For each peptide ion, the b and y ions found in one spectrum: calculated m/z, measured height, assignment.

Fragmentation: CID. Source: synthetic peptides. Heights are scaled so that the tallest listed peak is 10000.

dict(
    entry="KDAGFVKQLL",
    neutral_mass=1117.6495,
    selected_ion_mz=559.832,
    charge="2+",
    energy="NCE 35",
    mz=np.array([244.129, 245.186, 260.132, 315.166, 372.188, 373.245, 374.242, 402.753, 437.743, 438.271, 494.285, 501.340, 519.256, 600.408, 618.325, 746.420, 747.476, 804.498, 874.478, 875.535, 987.562, 990.562]),
    intensity=np.array([1296, 2240, 98, 1180, 421, 692, 37, 25, 751, 892, 10000, 2649, 2122, 2101, 4939, 3298, 1470, 798, 1580, 3223, 204, 2571]),
    annotation=["b2", "y2", "b5^2", "b3", "b4", "y3", "y6^2", "y7^2", "b8^2", "y8^2", "b9^2", "y4", "b5", "y5", "b6", "b7", "y6", "y7", "b8", "y8", "b9", "y9"]
)

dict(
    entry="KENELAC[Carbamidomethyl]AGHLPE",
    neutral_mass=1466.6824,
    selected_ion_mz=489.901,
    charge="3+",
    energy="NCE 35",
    mz=np.array([148.060, 186.598, 245.113, 248.132, 251.119, 258.145, 276.642, 312.161, 343.179, 358.197, 372.188, 392.176, 423.195, 427.695, 458.713, 487.224, 495.256, 501.230, 548.758, 552.278, 555.753, 612.296, 614.314, 623.315, 660.822, 685.352, 783.345, 845.382, 854.383, 916.419, 967.467, 973.441, 1096.509, 1110.500]),
    intensity=np.array([365, 14, 2415, 24, 103, 66, 90, 1725, 4265, 577, 157, 10000, 4709, 2263, 2104, 1, 231, 2007, 114, 5547, 1135, 8315, 4165, 6465, 3416, 5708, 4260, 857, 834, 30, 15, 2, 1, 1]),
    annotation=["y1", "b3^2", "y2", "y4^2", "b4^2", "b2", "y5^2", "y6^2", "b6^2", "y3", "b3", "y7^2", "b7^2", "y8^2", "b8^2", "b9^2", "y4", "b4", "y10^2", "y5", "b10^2", "b11^2", "b5", "y6", "b12^2", "b6", "y7", "b7", "y8", "b8", "y9", "b9", "y10", "b10"]
)

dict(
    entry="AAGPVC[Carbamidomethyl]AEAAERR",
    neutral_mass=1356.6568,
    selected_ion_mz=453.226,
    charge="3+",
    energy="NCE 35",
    mz=np.array([143.081, 166.114, 175.119, 200.103, 266.154, 297.156, 301.672, 331.220, 366.193, 396.224, 401.712, 460.263, 481.727, 531.261, 531.300, 556.255, 579.788, 592.280, 602.337, 608.299, 627.292, 643.817, 731.379, 756.334, 802.417, 827.372, 898.409, 1027.451]),
    intensity=np.array([357, 70, 9, 148, 4, 10, 58, 23, 22, 23, 45, 2, 177, 144, 144, 11, 1396, 1, 5, 10000, 5, 725, 2, 13, 1, 1, 1, 15]),
    annotation=["b2", "y2^2", "y1", "b3", "y4^2", "b4", "y5^2", "y2", "y6^2", "b5", "y7^2", "y3", "y8^2", "y9^2", "y4", "b6", "y10^2", "b12^2", "y5", "y11^2", "b7", "y12^2", "y6", "b8", "y7", "b9", "b10", "b11"]
)

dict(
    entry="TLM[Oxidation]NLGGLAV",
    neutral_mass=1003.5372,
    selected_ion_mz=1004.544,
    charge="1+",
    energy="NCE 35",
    mz=np.array([302.207, 359.229, 362.174, 416.250, 476.217, 529.334, 589.301, 643.377, 646.323, 703.344, 790.413, 816.428, 887.466, 903.497]),
    intensity=np.array([6, 17, 61, 29, 196, 306, 1992, 681, 467, 701, 1266, 7603, 10000, 46]),
    annotation=["y3", "y4", "b3", "y5", "b4", "y6", "b5", "y7", "b6", "b7", "y8", "b8", "b9", "y9"]
)

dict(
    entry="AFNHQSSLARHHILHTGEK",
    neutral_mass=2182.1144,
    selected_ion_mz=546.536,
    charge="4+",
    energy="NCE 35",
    mz=np.array([167.092, 191.099, 219.113, 228.794, 266.489, 276.155, 286.145, 299.640, 312.175, 342.687, 343.156, 386.672, 399.229, 409.895, 417.211, 433.574, 434.225, 443.214, 462.897, 467.759, 470.215, 471.269, 500.592, 529.290, 536.288, 538.287, 556.783, 571.283, 583.973, 598.273, 614.339, 625.313, 636.663, 649.857, 655.677, 684.367, 685.305, 693.842, 704.700, 706.399, 750.384, 772.337, 793.432, 797.452, 806.926, 857.461, 875.456, 885.421, 934.510, 954.490, 956.458, 1071.569, 1112.560, 1249.619]),
    intensity=np.array([23, 681, 433, 143, 112, 228, 556, 134, 49, 795, 795, 197, 1167, 116, 306, 343, 1062, 302, 2006, 1598, 308, 3069, 5029, 3132, 462, 10000, 255, 1764, 567, 261, 246, 2177, 312, 5474, 6445, 4258, 2402, 5283, 1210, 3101, 927, 137, 366, 577, 373, 764, 234, 97, 60, 99, 46, 58, 70, 175]),
    annotation=["y3^2", "y5^3", "b2", "y6^3", "y7^3", "y2", "y5^2", "b5^2", "y8^3", "y6^2", "b6^2", "b7^2", "y7^2", "y10^3", "b11^3", "y11^3", "y4", "b8^2", "b12^3", "y8^2", "b4", "y12^3", "b13^3", "y14^3", "y9^2", "b14^3", "b10^2", "y5", "b15^3", "b5", "y10^2", "b11^2", "b17^3", "y11^2", "y17^3", "y6", "b6", "b12^2", "y18^3", "y12^2", "b13^2", "b7", "y14^2", "y7", "b14^2", "y15^2", "b15^2", "b8", "y8", "b17^2", "b9", "y9", "b10", "b11"]
)

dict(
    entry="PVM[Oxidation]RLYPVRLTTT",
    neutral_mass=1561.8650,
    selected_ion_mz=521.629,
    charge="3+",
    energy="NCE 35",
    mz=np.array([197.128, 221.113, 250.636, 307.178, 322.161, 344.164, 388.710, 394.237, 435.245, 437.236, 475.769, 486.770, 500.265, 564.821, 591.346, 610.362, 613.349, 621.363, 671.887, 683.879, 690.414, 722.411, 733.413, 776.412, 787.467, 950.531, 1063.615]),
    intensity=np.array([419, 207, 484, 1218, 21, 134, 7803, 3845, 40, 715, 1122, 598, 5225, 286, 654, 473, 1127, 396, 1329, 6865, 1533, 6426, 3259, 2412, 10000, 406, 36]),
    annotation=["b2", "y2", "b4^2", "b5^2", "y3", "b3", "b6^2", "y7^2", "y4", "b7^2", "y8^2", "b8^2", "b4", "b9^2", "y5", "y10^2", "b5", "b10^2", "b11^2", "y11^2", "y6", "b12^2", "y12^2", "b6", "y7", "y8", "y9"]
)

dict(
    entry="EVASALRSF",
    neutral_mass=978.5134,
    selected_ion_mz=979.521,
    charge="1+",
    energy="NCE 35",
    mz=np.array([300.155, 387.187, 409.219, 458.225, 522.303, 571.309, 593.341, 680.373, 727.410, 751.410, 814.442, 850.478]),
    intensity=np.array([76, 123, 435, 620, 596, 495, 731, 935, 7090, 1687, 8154, 10000]),
    annotation=["b3", "b4", "y3", "b5", "y4", "b6", "y5", "y6", "b7", "y7", "b8", "y8"]
)